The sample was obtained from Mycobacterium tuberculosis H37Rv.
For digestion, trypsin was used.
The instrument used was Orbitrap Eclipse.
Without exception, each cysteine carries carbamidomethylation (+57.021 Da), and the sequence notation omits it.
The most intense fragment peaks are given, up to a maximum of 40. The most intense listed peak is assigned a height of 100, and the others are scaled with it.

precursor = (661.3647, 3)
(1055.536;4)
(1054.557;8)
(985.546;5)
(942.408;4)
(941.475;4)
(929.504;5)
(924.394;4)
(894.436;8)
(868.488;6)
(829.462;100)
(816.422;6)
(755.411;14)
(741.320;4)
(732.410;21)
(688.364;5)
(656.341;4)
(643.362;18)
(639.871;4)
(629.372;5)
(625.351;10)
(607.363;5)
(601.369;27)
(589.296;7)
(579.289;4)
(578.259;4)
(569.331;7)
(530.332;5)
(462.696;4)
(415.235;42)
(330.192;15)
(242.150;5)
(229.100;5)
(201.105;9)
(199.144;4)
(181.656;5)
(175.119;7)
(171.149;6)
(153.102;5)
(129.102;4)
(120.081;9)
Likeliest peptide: VVIQEWIEGVPMAEIIR
Confidence: 0.99
Next best: none
Calculated mass: 1981.0707 Da
Cleavages seen: 11 of 16
Ions assigned:
829.462	y7
415.235	y7²⁺
601.369	y5
732.410	y6
755.411	b6
201.105	internal PM-CO
1054.557	b9
569.331	b5
175.119	y1
868.488	b7
171.149	a2
530.332	y4
985.546	y9
242.150	internal IQ
229.100	internal PM
199.144	b2